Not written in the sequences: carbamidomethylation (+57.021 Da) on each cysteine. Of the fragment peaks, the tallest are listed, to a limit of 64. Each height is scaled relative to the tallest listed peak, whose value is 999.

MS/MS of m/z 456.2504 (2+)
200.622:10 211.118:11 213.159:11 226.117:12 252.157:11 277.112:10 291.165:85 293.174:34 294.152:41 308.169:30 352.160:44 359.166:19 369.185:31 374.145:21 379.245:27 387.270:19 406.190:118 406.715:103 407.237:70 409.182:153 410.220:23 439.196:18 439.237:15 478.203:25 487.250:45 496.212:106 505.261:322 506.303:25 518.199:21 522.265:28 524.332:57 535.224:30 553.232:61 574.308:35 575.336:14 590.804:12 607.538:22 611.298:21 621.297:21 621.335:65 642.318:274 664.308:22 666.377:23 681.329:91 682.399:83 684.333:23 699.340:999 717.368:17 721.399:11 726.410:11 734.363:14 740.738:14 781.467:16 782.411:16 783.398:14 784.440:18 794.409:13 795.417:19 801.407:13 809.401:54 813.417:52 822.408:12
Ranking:
* VIGHVDSGK - near certain
Formula: C39H66N12O13
Calculated monoisotopic mass: 910.4872 Da
Intensity explained: 68%
Cleavages seen: 6 of 8
Observed mass: 910.486 Da
Termini: one end was not made by the enzyme
Order not fixed by the main ion series: S7-K9
Annotation:
200.622 10 none
211.118 11 none
213.159 11 b2
226.117 12 none
252.157 11 none
277.112 10 none
291.165 85 y3
293.174 34 none
294.152 41 none
308.169 30 internal IGH
352.160 44 internal HVD
359.166 19 none
369.185 31 none
374.145 21 none
379.245 27 a4
387.270 19 none
406.190 118 y4
406.715 103 y8++
407.237 70 b4
409.182 153 internal GHVD
410.220 23 none
439.196 18 none
439.237 15 none
478.203 25 none
487.250 45 y5-H2O
496.212 106 none
505.261 322 y5
506.303 25 b5
518.199 21 none
522.265 28 none
524.332 57 none
535.224 30 none
553.232 61 none
574.308 35 none
575.336 14 none
590.804 12 none
607.538 22 none
611.298 21 none
621.297 21 none
621.335 65 b6
642.318 274 y6
664.308 22 none
666.377 23 none
681.329 91 y7-H2O
682.399 83 none
684.333 23 none
699.340 999 y7
717.368 17 none
721.399 11 none
726.410 11 none
734.363 14 none
740.738 14 none
781.467 16 none
782.411 16 none
783.398 14 none
784.440 18 none
794.409 13 y8-H2O
795.417 19 none
801.407 13 none
809.401 54 none
813.417 52 none
822.408 12 none

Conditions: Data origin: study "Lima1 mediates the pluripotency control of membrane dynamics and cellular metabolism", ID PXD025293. The sample under study is from Mus musculus. Recorded for this sample: treatment: proximity-dependent biotinylation of Lima1 interactors; extract: anti-biotin antibody enrichment of biotinylated peptides. Peptides were produced with trypsin as the protease. Note that the instrument was timsTOF Pro. Peaks come from MaxQuant's processed lists, in which most multiply charged fragments are given as 1+.